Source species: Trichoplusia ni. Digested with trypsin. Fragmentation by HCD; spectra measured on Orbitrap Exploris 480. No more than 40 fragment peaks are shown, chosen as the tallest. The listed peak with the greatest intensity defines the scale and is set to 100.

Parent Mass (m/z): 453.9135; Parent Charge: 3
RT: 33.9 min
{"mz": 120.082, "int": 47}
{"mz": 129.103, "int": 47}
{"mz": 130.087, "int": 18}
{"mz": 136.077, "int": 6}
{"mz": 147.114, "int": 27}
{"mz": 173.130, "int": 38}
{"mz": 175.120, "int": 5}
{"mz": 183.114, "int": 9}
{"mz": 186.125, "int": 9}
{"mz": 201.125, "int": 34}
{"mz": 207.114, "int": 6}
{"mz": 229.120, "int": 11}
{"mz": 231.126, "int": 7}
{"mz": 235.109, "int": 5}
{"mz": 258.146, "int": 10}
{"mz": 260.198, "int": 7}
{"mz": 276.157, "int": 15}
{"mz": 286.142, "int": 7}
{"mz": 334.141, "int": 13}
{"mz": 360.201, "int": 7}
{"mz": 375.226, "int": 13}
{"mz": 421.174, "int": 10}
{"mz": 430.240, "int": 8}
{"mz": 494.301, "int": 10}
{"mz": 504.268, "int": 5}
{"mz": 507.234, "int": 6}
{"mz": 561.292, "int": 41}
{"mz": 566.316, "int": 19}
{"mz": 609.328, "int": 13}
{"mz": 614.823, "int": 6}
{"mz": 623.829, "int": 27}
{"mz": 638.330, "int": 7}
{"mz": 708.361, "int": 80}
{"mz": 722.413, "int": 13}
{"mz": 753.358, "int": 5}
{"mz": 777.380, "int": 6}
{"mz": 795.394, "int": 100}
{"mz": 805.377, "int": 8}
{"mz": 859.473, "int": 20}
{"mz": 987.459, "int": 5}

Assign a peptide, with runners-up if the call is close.
LDSGKHIDFSLK
How sure: confident

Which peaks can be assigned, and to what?
147.11 (y(1)), 260.20 (y(2)), 494.30 (y(4)), 609.33 (y(5)), 722.41 (y(6)), 859.47 (y(7)), 430.24 (y(7)++), 566.32 (y(10)++), 623.83 (y(11)++), 229.12 (b(2)), 638.33 (b(6)), 129.10 (y(1)-H2O), 130.09 (y(1)-NH3), 614.82 (y(11)-H2O++), 201.13 (a(2)), 120.08 (imm. F)